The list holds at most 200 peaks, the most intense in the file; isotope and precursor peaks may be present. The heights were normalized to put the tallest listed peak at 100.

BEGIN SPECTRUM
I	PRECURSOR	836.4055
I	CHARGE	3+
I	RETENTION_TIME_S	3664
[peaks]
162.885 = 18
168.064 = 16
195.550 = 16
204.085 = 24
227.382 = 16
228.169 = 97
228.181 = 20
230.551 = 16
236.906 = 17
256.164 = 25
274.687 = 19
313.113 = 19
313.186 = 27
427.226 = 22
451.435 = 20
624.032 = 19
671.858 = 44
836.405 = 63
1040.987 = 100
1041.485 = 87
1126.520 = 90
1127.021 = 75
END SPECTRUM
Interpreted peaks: 228.169 -> a2, 256.164 -> b2, 313.186 -> b3, 427.226 -> b4, 836.405 -> precursor+++, 1040.987 -> y18++, 1041.485 -> y18++ M+1, 1126.520 -> y20++, 1127.021 -> y20++ M+1
Call: (cam)-VVGNPFDSKTEQGPQVDETQFK (0.35)

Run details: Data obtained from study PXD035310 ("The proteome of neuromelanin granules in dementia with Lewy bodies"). Taxon: Homo sapiens. Exploratory study of the proteome of neuromelanin granules and the surrounding substantia nigra tissue, isolated by laser microdissection from post-mortem brains of dementia with Lewy bodies cases and healthy controls. Global label-free data-dependent proteomics was validated by targeted parallel reaction monitoring. The protease used was trypsin. Fragmentation was carried out by HCD, with Orbitrap Fusion Lumos as the instrument.